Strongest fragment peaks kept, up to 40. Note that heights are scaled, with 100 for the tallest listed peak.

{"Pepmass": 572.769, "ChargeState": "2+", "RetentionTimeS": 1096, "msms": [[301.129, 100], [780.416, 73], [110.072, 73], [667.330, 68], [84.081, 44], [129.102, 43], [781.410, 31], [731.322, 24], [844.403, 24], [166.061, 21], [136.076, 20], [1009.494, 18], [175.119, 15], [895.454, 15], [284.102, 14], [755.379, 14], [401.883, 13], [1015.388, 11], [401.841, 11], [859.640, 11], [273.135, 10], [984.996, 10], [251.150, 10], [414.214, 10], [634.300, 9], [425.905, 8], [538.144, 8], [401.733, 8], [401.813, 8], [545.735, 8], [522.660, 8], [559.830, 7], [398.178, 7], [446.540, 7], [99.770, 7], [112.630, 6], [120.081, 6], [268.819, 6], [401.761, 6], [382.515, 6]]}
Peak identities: {"175.119": "y1 +R", "731.322": "y6", "844.403": "y7 +L", "301.129": "b2 +YH", "414.214": "b3 +L", "667.330": "y6-CH4SO", "780.416": "y7-CH4SO", "273.135": "a2", "110.072": "imm H", "136.076": "imm Y"}
Ranking:
  YHLGM[Oxidation]SHQR, probability 0.90
Modified residues: oxidation on M5
Elemental formula: C48H73N17O14S
Monoisotopic mass: 1143.5244 Da
Explained intensity: 52%
Protein: 2-oxoglutarate dehydrogenase complex component E1 (A0A3Q0KF78)
Residues: 332-340
Order taken from the database: Y1-H2, G4-Q8

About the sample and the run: The sample was sourced from Schistosoma mansoni. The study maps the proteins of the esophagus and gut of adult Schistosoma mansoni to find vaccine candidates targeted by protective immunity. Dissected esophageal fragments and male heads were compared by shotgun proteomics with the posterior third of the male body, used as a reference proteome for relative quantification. Experimental condition: material: esophageal fragment; time: adult, 45 days after mouse infection. Digestion was done with trypsin.